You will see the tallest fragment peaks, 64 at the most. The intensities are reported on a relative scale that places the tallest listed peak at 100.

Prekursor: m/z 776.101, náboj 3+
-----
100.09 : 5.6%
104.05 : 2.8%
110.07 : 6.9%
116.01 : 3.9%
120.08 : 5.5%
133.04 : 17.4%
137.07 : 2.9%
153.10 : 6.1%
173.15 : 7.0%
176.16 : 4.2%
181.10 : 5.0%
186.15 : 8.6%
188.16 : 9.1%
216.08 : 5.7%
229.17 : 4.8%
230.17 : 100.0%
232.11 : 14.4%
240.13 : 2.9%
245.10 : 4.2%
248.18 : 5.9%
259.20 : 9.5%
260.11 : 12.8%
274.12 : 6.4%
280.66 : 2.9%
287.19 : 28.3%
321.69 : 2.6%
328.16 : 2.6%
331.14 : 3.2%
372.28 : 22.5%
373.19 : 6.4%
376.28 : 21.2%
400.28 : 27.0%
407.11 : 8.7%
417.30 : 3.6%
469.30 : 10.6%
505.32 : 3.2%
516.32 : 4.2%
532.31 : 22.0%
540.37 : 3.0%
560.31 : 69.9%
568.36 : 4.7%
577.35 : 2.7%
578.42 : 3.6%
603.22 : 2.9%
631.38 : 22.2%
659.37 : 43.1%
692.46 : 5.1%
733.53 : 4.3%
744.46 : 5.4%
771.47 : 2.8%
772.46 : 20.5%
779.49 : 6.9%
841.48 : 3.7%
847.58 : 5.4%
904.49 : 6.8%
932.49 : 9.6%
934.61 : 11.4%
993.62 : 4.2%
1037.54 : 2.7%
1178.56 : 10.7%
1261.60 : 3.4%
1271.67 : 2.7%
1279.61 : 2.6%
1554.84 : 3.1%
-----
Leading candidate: (tmt)-GIC(cam)VIC(cam)MDTISNK(tmt)K(tmt) 99%
Modifications: a TMT 6/10/11-plex tag on the N-terminus, carbamidomethylation on C3, carbamidomethylation on C6, a TMT 6/10/11-plex tag on K13 and a TMT 6/10/11-plex tag on K14
Molecular formula: C91[13C]12H179N22[15N]3O28S3
Explained intensity: 75%
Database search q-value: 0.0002
From protein: E3 ubiquitin-protein ligase DTX3L (DTX3L, Q8TDB6)
Location: 559-572
Organism: Homo sapiens
Residues the ladder does not order: M7-D8
Peak labels: 133.04 imm C(cam) | 230.17 whole tag | 232.11 internal C(cam)V-CO | 259.20 a(1)+ | 260.11 internal C(cam)V | 274.12 internal IC(cam) | 287.19 b(1)+ | 372.28 a(2)+ | 373.19 internal IC(cam)V | 376.28 y(1)+ | 400.28 b(2)+ | 407.11 internal C(cam)MD | 532.31 a(3)+ | 560.31 b(3)+ | 631.38 a(4)+ | 659.37 b(4)+ | 733.53 y(2)+ | 744.46 a(5)+ | 772.46 b(5)+ | 847.58 y(3)+ | 904.49 a(6)+ | 932.49 b(6)+ | 934.61 y(4)+ | 1178.56 b(8)+ | 1261.60 b(9)-H2O+ | 1279.61 b(9)+ | 1554.84 y(9)+

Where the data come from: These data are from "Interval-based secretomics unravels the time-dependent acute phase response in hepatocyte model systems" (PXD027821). The analysed material came from Homo sapiens. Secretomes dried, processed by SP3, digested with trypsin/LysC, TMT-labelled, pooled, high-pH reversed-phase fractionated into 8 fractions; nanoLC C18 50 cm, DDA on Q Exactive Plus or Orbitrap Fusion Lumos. Conditions of this sample: material: secretome (cell culture supernatant). Protein digestion was performed with trypsin.